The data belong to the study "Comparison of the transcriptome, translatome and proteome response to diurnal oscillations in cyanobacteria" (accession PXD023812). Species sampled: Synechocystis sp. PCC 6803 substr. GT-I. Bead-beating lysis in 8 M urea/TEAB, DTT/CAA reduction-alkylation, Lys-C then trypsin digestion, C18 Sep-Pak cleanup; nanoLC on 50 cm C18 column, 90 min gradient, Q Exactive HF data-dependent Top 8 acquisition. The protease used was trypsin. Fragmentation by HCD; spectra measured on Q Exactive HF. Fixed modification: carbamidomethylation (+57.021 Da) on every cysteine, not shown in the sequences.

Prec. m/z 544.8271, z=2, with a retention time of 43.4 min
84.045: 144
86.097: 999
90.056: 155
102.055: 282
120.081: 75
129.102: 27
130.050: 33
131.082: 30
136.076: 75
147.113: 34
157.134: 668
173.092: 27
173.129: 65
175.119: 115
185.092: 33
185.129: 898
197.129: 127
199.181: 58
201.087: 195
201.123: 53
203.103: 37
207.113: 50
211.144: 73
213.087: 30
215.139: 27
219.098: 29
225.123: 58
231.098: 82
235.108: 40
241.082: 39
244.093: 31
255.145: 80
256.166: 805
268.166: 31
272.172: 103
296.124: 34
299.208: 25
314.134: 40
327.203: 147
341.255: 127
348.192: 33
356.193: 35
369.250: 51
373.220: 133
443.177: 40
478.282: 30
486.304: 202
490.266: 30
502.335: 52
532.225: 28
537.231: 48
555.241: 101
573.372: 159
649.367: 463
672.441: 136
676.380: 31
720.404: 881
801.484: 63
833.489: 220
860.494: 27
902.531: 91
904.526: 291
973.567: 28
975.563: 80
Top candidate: LAAIAYITPR (confidence 0.99)
Modified residues: none; Formula: C51H85N13O13; Matched intensity: 72%; Backbone bonds with an ion: 9 of 9; Protein: Ssr3341 protein (ssr3341, P74112); Taxon: Synechocystis sp.; Neutral mass: 1087.640 Da; Residues the ladder does not order: none
Peaks accounted for: 175.12 is y1; 272.17 is y2; 373.22 is y3; 486.30 is y4; 649.37 is y5; 720.40 is y6; 833.49 is y7; 904.53 is y8; 975.56 is y9; 185.13 is b2; 256.17 is b3; 369.25 is b4; 255.15 is y2-NH3; 356.19 is y3-NH3; 157.13 is a2; 341.26 is a4; 197.13 is internal IT-H2O; 207.11 is internal AY-CO; 215.14 is internal IT; 235.11 is internal AY; 327.20 is internal AAIA; 348.19 is internal IAY; 86.10 is imm L/I; 136.08 is imm Y